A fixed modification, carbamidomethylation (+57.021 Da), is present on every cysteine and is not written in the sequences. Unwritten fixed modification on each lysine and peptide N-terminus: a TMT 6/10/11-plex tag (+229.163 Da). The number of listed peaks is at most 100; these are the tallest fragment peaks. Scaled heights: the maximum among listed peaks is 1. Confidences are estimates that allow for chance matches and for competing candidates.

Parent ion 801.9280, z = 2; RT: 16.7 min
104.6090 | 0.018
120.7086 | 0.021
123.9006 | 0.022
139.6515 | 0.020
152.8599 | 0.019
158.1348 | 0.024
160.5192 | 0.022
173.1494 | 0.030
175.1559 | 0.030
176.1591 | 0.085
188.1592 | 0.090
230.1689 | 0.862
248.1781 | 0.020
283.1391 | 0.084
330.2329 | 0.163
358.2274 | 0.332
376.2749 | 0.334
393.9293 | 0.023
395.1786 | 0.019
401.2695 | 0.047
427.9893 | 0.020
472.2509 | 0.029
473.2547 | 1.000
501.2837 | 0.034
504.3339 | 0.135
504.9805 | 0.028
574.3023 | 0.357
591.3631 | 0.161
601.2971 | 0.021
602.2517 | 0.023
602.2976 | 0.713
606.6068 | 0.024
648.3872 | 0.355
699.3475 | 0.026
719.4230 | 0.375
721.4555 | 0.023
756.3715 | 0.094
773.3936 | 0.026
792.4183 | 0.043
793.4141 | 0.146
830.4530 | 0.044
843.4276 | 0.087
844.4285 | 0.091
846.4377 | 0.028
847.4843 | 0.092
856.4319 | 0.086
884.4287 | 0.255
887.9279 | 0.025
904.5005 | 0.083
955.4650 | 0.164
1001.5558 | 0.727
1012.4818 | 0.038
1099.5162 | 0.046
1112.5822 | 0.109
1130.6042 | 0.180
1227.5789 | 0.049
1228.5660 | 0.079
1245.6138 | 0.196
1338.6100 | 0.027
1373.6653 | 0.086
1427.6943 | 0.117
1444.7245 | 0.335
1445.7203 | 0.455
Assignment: QDEPGQAGSQK
Estimated confidence: 99%
Modifications: only the fixed ones
Elemental formula: C61[13C]8H113N17[15N]2O24
Theoretical neutral mass: 1601.8415 Da
Error: -0.0 ppm
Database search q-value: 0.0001
Ions assigned: {"230.1689": "intact tag", "283.1391": "PGQ internal", "330.2329": "a1", "358.2274": "b1", "376.2749": "y1", "473.2547": "b2", "501.2837": "y8 2+", "504.3339": "y2", "574.3023": "a3", "591.3631": "y3", "602.2976": "b3", "648.3872": "y4", "699.3475": "b4", "719.4230": "y5", "756.3715": "b5", "793.4141": "prec-NH3 2+", "830.4530": "y6-NH3", "847.4843": "y6", "856.4319": "a6", "884.4287": "b6", "904.5005": "y7", "955.4650": "b7", "1001.5558": "y8", "1012.4818": "b8", "1099.5162": "b9", "1112.5822": "y9-H2O", "1130.6042": "y9", "1227.5789": "b10", "1245.6138": "y10"}

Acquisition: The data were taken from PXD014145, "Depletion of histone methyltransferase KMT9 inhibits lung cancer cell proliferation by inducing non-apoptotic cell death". The sample was sourced from Homo sapiens. Experimental condition: strain: A549; material: cells; time: 3 days after transfection; medium: DMEM with 10% fetal calf serum; mixed conditions: siControl and siKMT9alpha knock-down, 4 replicates each. Digestion: trypsin. Precursors were fragmented using HCD; instrument: Q Exactive.